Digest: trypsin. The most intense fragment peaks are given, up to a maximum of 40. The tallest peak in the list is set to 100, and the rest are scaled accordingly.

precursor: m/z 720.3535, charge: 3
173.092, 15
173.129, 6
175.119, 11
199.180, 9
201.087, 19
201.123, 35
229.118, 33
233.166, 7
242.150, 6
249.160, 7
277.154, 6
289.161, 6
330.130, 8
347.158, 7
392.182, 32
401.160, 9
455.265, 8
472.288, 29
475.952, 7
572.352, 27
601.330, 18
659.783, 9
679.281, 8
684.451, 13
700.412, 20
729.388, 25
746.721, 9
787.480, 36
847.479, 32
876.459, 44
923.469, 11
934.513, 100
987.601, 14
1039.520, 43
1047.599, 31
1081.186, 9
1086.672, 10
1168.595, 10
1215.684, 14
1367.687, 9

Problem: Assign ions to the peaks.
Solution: 175.12 [y1 +R], 472.29 [y4 +PIS], 601.33 [y5 +E], 729.39 [y6 +Q], 876.46 [y7 +F], 1039.52 [y8 +Y], 1367.69 [y11 +SLQ], 201.09 [b2 +AE], 330.13 [b3 +E], 679.28 [b6 +AMF], 455.27 [y4-NH3], 173.09 [a2]

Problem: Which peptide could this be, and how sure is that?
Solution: AEEAMFISLQYFQEPISR
Chance of being right: 99%
Likely co-fragmented peptide: DLYLSFQGLLNR (2+), giving 229.12 [b2], 289.16 [y2], 392.18 [b3], 572.35 [y5], 700.41 [y6], 847.48 [y7], 934.51 [y8], 1047.60 [y9]